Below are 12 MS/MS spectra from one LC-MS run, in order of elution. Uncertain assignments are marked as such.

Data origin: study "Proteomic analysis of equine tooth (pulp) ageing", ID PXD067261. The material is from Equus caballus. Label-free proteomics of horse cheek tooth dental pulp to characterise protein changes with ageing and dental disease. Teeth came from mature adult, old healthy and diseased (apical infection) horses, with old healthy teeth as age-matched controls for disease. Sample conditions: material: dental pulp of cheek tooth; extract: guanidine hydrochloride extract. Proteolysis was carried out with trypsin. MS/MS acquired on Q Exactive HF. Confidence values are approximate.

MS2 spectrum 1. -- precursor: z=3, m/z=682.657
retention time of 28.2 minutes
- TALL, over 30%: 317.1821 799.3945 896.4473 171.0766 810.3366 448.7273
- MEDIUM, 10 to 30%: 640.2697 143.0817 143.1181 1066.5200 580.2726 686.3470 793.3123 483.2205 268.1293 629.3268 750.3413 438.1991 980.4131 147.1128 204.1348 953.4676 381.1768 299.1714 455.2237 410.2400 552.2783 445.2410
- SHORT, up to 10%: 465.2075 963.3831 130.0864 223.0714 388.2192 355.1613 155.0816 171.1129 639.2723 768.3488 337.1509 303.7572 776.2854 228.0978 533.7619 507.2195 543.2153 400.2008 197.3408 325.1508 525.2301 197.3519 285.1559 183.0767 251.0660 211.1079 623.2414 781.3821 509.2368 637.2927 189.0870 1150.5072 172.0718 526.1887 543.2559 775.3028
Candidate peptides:
1) GLP[+15.9949]GPP[+15.9949]GSNGNP[+15.9949]GPP[+15.9949]GPSGAP[+15.9949]GK - medium
Labelled peaks:
147.1128 y1
204.1348 y2
317.1821 y3
388.2192 y4
445.2410 y5
629.3268 y7
686.3470 y8
799.3945 y9
400.2008 y9 2+
896.4473 y10
448.7273 y10 2+
953.4676 y11
1066.5200 y12
533.7619 y12 2+
171.1129 b2
1150.5072 b13
130.0864 y1-NH3
299.1714 y3-H2O
781.3821 y9-H2O
143.1181 a2
143.0817 internal-P[+15.9949]G-CO
155.0816 internal-GP
171.0766 internal-P[+15.9949]G
172.0718 internal-NG
211.1079 internal-PP[+15.9949]
228.0978 internal-NP[+15.9949]
268.1293 internal-P[+15.9949]GP
325.1508 internal-GPP[+15.9949]G
355.1613 internal-PP[+15.9949]GS
381.1768 internal-P[+15.9949]GPP[+15.9949]
438.1991 internal-P[+15.9949]GPP[+15.9949]G
483.2205 internal-P[+15.9949]GPSGA
509.2368 internal-PP[+15.9949]GPSG
525.2301 internal-P[+15.9949]GPP[+15.9949]GS
543.2153 internal-P[+15.9949]GSNGN

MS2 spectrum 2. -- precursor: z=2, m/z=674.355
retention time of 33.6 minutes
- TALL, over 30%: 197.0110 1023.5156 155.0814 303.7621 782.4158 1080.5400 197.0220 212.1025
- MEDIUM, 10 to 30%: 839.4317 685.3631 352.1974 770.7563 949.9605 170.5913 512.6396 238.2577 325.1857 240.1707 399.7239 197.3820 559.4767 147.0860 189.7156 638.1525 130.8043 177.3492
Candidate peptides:
1) GPLGP[+15.9949]AGPP[+15.9949]GGP[+15.9949]GLR - low
Labelled peaks:
685.3631 y7
782.4158 y8
839.4317 y9
1023.5156 y11
1080.5400 y12
155.0814 b2
325.1857 b4
240.1707 a3

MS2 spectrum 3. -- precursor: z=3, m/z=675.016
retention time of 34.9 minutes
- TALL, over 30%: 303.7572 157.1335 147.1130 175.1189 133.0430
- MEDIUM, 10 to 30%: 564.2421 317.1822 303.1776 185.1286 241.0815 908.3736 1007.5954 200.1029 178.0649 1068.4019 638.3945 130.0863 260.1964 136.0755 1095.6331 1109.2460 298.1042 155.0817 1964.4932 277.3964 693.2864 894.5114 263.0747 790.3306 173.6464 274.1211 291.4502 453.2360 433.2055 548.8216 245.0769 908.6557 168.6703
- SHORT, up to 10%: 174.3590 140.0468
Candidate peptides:
1) LAQDEEGNASLQQHQLIK at M+1 - fairly high
Labelled peaks:
147.1130 y1
260.1964 y2
638.3945 y5
894.5114 y7
1007.5954 y8
185.1286 b2
130.0863 y1-NH3
157.1335 a2

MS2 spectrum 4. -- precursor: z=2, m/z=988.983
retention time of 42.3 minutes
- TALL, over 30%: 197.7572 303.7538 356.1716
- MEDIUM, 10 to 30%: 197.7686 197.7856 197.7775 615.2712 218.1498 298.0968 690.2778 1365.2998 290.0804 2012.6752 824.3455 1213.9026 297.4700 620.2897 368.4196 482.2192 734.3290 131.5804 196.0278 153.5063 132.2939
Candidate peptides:
1) FAHC[+57.0215]VITSQVVNSADEAK at M+1 - fairly high
Labelled peaks:
218.1498 y2
620.2897 y6
734.3290 y7
356.1716 b3
615.2712 b5

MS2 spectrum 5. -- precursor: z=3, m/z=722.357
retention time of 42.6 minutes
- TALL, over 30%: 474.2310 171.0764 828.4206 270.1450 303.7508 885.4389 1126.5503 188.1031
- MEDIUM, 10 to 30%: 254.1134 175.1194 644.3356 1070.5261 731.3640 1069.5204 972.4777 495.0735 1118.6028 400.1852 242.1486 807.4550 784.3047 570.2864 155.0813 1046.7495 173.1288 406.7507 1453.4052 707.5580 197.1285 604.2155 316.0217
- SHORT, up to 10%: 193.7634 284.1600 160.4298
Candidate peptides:
1) GEP[+15.9949]GVLGAP[+15.9949]GTAGPSGPSGLP[+15.9949]GER - low
Labelled peaks:
175.1194 y1
474.2310 y4
644.3356 y6
731.3640 y7
828.4206 y8
885.4389 y9
972.4777 y10
1069.5204 y11
1126.5503 y12
570.2864 y5-NH3
155.0813 internal-GP
171.0764 internal-P[+15.9949]G
242.1486 internal-LGA
270.1450 internal-P[+15.9949]GV
284.1600 internal-GLP[+15.9949]
400.1852 internal-P[+15.9949]GTAG
1070.5261 y11 iso1

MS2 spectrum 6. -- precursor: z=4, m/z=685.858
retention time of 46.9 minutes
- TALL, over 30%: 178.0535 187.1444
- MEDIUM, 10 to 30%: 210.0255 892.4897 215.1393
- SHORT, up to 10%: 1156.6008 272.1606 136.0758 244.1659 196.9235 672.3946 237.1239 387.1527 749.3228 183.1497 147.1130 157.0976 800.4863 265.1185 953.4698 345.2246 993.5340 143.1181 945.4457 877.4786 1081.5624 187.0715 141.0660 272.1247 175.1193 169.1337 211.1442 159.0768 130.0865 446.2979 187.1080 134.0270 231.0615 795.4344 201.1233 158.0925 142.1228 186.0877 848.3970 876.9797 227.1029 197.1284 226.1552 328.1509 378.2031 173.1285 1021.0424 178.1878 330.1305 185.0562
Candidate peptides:
1) TLGVDDVTGEPLVQREDDKPETVVK at M+1 - fairly high
Labelled peaks:
147.1130 y1
173.1285 y3 2+
446.2979 y4
672.3946 y6
800.4863 y7
876.9797 y15 2+
215.1393 b2
272.1606 b3
130.0865 y1-NH3
197.1284 b2-H2O
187.1444 a2
244.1659 a3
272.1247 internal-GVD
328.1509 internal-PET
330.1305 internal-VDD
387.1527 internal-GVDD
877.4786 y15 2+ iso1

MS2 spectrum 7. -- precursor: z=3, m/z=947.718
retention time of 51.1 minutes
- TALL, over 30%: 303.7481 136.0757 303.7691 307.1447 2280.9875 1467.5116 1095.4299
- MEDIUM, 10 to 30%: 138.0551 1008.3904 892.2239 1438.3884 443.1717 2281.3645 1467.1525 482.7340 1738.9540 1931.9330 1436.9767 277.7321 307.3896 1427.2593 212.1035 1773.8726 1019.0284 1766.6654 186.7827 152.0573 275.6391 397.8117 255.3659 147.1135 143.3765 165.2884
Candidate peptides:
1) SC[+57.0215]AC[+57.0215]NPLGTIPGGSPC[+57.0215]DSGTGYC[+57.0215]YC[+57.0215]K at M+2 - low
Labelled peaks:
147.1135 y1
307.1447 y2
1008.3904 y8
1095.4299 y9
212.1035 internal-PGG
443.1717 internal-AC[+57.0215]NP
136.0757 imm Y

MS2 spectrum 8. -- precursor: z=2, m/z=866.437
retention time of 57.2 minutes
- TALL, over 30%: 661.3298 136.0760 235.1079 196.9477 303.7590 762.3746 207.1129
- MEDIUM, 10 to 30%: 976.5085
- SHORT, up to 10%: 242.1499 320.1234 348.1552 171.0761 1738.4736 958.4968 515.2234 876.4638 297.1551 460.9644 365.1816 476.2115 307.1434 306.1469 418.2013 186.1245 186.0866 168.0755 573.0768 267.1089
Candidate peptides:
1) YAASSYLTLTPAQW[+31.9898]K - low
Labelled peaks:
365.1816 y2
661.3298 y5
762.3746 y6
976.5085 y8
235.1079 b2
306.1469 b3
348.1552 y2-NH3
476.2115 y3-NH3
958.4968 y8-H2O
207.1129 a2
297.1551 internal-PAQ
515.2234 internal-PAQW[+31.9898]
136.0760 imm Y

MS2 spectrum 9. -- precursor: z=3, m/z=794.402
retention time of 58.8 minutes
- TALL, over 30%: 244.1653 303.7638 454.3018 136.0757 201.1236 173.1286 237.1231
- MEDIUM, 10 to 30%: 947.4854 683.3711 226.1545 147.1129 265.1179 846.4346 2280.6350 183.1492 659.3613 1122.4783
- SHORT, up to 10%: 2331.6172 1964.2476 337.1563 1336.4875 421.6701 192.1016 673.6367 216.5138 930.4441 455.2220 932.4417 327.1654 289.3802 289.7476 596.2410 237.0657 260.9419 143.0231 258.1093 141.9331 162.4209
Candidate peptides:
1) YTPTQQGSMQVLVTYGGDPIPK at M+1 - fairly high
Labelled peaks:
147.1129 y1
244.1653 y2
454.3018 y4
683.3711 y7
846.4346 y8
947.4854 y9
265.1179 b2
1122.4783 b10
226.1545 y2-H2O
237.1231 a2
173.1286 internal-VT-CO
201.1236 internal-VT
327.1654 internal-PTQ
455.2220 internal-PTQQ
136.0757 imm Y

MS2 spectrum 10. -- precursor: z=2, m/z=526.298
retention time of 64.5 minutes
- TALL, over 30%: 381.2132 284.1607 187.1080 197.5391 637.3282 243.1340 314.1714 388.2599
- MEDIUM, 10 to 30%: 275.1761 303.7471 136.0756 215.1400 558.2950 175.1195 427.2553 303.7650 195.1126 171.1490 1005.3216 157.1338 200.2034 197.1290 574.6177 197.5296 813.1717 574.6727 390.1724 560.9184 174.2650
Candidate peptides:
1) LEAIIMPPPA - high
Labelled peaks:
187.1080 y2
284.1607 y3
381.2132 y4
243.1340 b2
314.1714 b3
427.2553 b4
215.1400 a2
195.1126 internal-PP

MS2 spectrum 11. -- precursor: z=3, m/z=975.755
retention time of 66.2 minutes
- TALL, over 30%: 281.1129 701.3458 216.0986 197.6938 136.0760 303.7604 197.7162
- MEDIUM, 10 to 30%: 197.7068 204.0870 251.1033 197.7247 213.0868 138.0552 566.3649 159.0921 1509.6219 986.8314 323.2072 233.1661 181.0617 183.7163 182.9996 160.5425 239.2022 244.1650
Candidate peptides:
1) SQMYSADYDQILPDC[+57.0215]YSWPEEAQK at M+1 - low
Labelled peaks:
701.3458 y6
1509.6219 y12
216.0986 b2
136.0760 imm Y
159.0921 imm W

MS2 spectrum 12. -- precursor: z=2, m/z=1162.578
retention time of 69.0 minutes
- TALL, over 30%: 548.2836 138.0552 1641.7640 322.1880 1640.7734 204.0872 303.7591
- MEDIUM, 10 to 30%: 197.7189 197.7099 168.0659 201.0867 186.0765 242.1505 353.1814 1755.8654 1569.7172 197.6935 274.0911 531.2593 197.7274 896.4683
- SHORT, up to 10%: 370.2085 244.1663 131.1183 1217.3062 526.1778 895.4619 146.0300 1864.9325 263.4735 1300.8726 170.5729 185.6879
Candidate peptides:
1) AELQQIATNDNMVFTVPEFR at M+1 - fairly high
Labelled peaks:
322.1880 y2
548.2836 y4
895.4619 y7
1569.7172 y13
1640.7734 y14
201.0867 b2
531.2593 y4-NH3
370.2085 internal-LQQ
896.4683 y7 iso1
1641.7640 y14 iso1